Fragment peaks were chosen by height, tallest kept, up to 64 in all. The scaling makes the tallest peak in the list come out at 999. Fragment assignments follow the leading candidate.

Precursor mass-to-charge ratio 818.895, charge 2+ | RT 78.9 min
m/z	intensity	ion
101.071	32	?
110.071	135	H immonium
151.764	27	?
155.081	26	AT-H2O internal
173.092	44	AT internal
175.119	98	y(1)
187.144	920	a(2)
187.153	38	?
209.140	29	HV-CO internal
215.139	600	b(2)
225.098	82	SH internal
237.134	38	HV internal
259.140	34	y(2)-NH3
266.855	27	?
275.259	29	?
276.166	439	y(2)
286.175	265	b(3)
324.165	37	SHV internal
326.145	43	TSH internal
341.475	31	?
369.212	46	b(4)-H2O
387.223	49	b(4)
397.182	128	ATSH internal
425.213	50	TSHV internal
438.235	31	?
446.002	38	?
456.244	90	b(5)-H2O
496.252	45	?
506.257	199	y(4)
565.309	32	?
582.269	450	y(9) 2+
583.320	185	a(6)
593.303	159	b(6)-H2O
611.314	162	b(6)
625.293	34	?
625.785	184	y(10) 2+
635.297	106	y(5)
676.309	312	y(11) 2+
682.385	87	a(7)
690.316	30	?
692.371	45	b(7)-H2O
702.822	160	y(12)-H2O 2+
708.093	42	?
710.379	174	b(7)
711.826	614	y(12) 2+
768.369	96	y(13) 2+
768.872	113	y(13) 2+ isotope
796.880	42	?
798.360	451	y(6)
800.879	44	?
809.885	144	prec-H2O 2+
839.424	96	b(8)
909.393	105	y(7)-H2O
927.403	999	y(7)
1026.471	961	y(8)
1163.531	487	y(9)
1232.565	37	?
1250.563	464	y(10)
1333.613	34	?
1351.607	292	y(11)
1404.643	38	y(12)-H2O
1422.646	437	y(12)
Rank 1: TIATSHVEYETETR - 99%
Modifications: none
Theoretical neutral mass: 1635.7740 Da
Intensity explained: 95%
Backbone bonds with an ion: 12 of 13
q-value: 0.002
Precursor neutral mass: 1635.775 Da
Stretches of unproven order: T11-E12

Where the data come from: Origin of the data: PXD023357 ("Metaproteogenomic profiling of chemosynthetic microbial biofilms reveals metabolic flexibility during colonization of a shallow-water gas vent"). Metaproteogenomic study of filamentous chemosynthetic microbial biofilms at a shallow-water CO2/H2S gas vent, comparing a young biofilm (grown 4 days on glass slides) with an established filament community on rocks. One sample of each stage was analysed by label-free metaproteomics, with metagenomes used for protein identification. Recorded for this sample: organism: microbial mat metagenome (Epsilon- and Gammaproteobacteria); material: filamentous microbial biofilm; setting: shallow-water marine gas vent, about 3 m depth; extract: total protein, Laemmli buffer and urea, in-gel trypsin digest; method: label-free nanoLC-MS/MS, C18, Q Exactive HF, data-dependent acquisition. Protease: trypsin.